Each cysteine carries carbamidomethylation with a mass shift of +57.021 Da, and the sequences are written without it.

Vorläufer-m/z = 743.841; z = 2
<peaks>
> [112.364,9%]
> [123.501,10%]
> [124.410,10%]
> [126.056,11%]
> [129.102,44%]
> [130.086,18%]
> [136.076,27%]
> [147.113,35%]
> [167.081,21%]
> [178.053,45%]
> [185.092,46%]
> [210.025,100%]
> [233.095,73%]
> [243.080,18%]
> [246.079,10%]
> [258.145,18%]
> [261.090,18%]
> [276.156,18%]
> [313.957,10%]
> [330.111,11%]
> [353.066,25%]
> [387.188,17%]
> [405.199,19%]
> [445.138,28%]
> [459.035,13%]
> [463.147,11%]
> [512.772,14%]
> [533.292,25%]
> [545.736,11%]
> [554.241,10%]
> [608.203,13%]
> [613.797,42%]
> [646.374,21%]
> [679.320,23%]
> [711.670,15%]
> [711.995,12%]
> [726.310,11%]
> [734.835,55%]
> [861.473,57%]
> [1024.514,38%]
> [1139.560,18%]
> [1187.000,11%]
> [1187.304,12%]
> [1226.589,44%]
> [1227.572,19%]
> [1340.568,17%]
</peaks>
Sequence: EMSDYSQLKEEK
Confidence: confident, 99%
Competing matches: none in contention
Modifications: none
Monoisotopic mass: 1485.6657 Da
Protein's organism: Mus musculus
Neutral mass: 1485.667 Da
Fragment annotation: 129.10 (y1-H2O) | 130.09 (y1-NH3) | 136.08 (immonium Y) | 147.11 (y1) | 233.10 (a2) | 243.08 (b2-H2O) | 258.15 (y2-H2O) | 261.09 (b2) | 276.16 (y2) | 330.11 (b3-H2O) | 387.19 (y3-H2O) | 405.20 (y3) | 445.14 (b4-H2O) | 463.15 (b4) | 512.77 (y8++) | 533.29 (y4) | 608.20 (b5-H2O) | 613.80 (y10++) | 646.37 (y5) | 679.32 (y11++) | 734.84 (parent-H2O++) | 861.47 (y7) | 1024.51 (y8) | 1139.56 (y9) | 1226.59 (y10) | 1340.57 (b11)

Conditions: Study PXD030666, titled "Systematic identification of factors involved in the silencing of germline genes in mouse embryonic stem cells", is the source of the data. This one is from Mus musculus. Recorded for this sample: material: embryonic stem cells; genotype: Usp7 knockout; treatment: anti-USP7 immunoprecipitation; extract: USP7 immunoprecipitate. Digest: trypsin. Spectrometer: Q Exactive Plus.